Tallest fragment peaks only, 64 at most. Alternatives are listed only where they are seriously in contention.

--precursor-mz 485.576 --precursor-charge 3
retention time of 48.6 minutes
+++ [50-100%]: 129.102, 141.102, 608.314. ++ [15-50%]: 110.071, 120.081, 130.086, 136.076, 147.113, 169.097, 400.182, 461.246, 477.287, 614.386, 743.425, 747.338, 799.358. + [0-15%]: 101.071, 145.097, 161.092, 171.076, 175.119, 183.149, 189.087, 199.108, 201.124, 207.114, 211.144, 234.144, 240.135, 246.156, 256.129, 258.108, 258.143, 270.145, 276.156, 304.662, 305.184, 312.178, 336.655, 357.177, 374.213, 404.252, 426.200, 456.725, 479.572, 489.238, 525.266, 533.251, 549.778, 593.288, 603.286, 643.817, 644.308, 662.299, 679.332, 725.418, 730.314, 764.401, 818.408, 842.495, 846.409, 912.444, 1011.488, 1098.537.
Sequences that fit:
  PATSSVIHEEQEK [99%]
Calculated monoisotopic mass: 1453.7049 Da
Matched intensity: 48%
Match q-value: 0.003
Neutral mass: 1453.706 Da
Cleavage: one end was not made by the enzyme
Matched peaks: [(147.11, "y1"), (276.16, "y2"), (533.25, "y4"), (662.30, "y5"), (799.36, "y6"), (400.18, "y6(2+)"), (912.44, "y7"), (456.73, "y7(2+)"), (1098.54, "y9"), (549.78, "y9(2+)"), (593.29, "y10(2+)"), (643.82, "y11(2+)"), (679.33, "y12(2+)"), (169.10, "b2"), (270.15, "b3"), (357.18, "b4"), (129.10, "y1-H2O"), (130.09, "y1-NH3"), (258.14, "y2-H2O"), (426.20, "b5-H2O"), (525.27, "b6-H2O"), (141.10, "a2"), (479.57, "precursor-H2O(3+)"), (101.07, "Imm-Q"), (110.07, "Imm-H")]

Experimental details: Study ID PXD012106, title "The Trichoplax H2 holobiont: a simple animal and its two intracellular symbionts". The sample was prepared from Trichoplax sp. H2. Proteins were subjected to digestion with trypsin. Note that the data were acquired on Q Exactive with HCD fragmentation.